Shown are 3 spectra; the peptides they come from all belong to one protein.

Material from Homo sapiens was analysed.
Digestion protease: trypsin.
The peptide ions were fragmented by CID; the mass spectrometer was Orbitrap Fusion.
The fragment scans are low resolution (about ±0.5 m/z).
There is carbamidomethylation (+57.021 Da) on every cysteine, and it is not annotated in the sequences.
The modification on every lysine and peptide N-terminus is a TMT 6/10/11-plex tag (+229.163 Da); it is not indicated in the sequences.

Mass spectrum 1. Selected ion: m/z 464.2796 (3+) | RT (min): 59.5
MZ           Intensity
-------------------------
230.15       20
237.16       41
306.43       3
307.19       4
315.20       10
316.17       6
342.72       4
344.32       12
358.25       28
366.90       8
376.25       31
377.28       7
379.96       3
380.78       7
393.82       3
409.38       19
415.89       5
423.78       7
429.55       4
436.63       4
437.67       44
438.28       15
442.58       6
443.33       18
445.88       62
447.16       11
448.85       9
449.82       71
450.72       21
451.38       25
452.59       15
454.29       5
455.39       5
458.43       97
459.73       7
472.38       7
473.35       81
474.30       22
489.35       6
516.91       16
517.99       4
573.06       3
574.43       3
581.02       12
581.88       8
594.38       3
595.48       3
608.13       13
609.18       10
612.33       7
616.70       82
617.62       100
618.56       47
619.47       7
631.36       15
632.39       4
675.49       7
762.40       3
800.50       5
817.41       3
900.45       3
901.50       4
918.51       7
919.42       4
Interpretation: RGVSMGTPK [firm]
Ions assigned: 376.25 (y1); 473.35 (y2); 237.16 (y2++); 574.43 (y3); 631.36 (y4); 762.40 (y5); 443.33 (b2); 315.20 (b4++); 380.78 (b5++); 817.41 (b6); 409.38 (b6++); 918.51 (b7); 459.73 (b7++); 358.25 (a1 or y1-H2O); 458.43 (precursor-H2O+++); 377.28 (y1 13C); 474.30 (y2 13C); 632.39 (y4 13C); 919.42 (b7 13C)

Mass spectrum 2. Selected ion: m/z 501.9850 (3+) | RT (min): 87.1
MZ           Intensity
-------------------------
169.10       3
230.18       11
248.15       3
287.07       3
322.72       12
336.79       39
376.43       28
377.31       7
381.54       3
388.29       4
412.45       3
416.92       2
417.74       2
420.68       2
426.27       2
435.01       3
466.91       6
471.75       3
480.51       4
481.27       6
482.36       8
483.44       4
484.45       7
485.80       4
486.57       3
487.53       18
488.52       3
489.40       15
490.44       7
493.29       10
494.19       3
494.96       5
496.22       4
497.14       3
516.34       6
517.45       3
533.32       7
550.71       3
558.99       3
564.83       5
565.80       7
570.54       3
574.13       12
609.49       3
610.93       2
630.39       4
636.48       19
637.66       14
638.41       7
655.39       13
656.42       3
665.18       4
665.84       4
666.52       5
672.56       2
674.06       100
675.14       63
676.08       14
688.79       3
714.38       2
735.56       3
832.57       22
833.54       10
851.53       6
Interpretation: GTQRPVFLK [firm]
Ions assigned: 489.40 (y2); 636.48 (y3); 735.56 (y4); 832.57 (y5); 416.92 (y5++); 494.96 (y6++); 558.99 (y7++); 609.49 (y8++); 388.29 (b2); 516.34 (b3); 672.56 (b4); 336.79 (b4++); 564.83 (b8++); 655.39 (b4-NH3); 376.43 (y1 or b5-H2O++); 490.44 (y2 13C); 517.45 (b3 13C); 656.42 (b4-NH3 13C); 833.54 (y5 13C)

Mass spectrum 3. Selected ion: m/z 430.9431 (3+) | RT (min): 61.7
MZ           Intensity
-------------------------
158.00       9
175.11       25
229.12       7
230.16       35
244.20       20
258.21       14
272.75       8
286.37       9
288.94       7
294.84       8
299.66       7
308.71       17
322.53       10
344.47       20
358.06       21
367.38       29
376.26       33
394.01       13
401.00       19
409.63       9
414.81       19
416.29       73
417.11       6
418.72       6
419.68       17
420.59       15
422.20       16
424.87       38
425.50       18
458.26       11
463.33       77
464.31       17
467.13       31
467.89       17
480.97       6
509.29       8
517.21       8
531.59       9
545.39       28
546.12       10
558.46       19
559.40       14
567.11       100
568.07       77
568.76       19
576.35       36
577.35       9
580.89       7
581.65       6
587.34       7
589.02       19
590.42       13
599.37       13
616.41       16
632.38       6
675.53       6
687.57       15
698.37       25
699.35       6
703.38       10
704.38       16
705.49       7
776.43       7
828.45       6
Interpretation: RETVISK [firm]
Ions assigned: 376.26 (y1); 463.33 (y2); 576.35 (y3); 288.94 (y3++); 675.53 (y4); 776.43 (y5); 258.21 (b2++); 616.41 (b3); 308.71 (b3++); 828.45 (b5); 414.81 (b5++); 458.26 (b6++); 558.46 (y3-H2O); 599.37 (b3-NH3); 424.87 (precursor-H2O+++); 464.31 (y2 13C); 577.35 (y3 13C)

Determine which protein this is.
Cation-independent mannose-6-phosphate receptor (IGF2R, P11717).